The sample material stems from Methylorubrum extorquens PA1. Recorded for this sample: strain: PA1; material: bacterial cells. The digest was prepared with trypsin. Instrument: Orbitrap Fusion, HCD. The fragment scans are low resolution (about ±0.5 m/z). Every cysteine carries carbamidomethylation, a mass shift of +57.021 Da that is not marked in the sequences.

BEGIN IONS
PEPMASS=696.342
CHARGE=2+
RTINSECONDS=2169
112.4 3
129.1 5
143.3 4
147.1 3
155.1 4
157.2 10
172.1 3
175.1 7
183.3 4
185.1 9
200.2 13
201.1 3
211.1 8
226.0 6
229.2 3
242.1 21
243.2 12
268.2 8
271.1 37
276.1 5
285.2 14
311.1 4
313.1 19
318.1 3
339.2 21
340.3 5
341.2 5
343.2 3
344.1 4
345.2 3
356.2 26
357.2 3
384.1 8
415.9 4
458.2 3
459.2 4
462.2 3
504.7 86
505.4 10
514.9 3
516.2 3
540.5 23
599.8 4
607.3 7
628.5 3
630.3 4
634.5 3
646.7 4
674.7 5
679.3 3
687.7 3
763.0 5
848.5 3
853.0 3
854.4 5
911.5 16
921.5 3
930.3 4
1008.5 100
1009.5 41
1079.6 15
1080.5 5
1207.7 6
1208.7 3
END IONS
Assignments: 175.1 = y1 +R | 276.1 = y2 +T | 607.3 = y5 +MTV | 854.4 = y7 +CS | 911.5 = y8 +G | 1008.5 = y9 +P | 504.7 = y9^2 | 1079.6 = y10 +A | 540.5 = y10^2 | 1207.7 = y12 +GA | 185.1 = b2 +LA | 242.1 = b3 +G | 313.1 = b4 +A | 384.1 = b5 +A | 459.2 = y4-NH3 | 285.2 = a4 | 356.2 = a5 | 157.2 = a2 or y1-H2O | 1009.5 = y9 M+1 | 1080.5 = y10 M+1 | 1208.7 = y12 M+1
Best match: LAGAAPGCSMTVTR
Match probability: 99%
Competing matches: n/a
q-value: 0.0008; Measured neutral mass: 1390.669 Da; Stretches of unproven order: L1-A2, C8-S9, M10-V12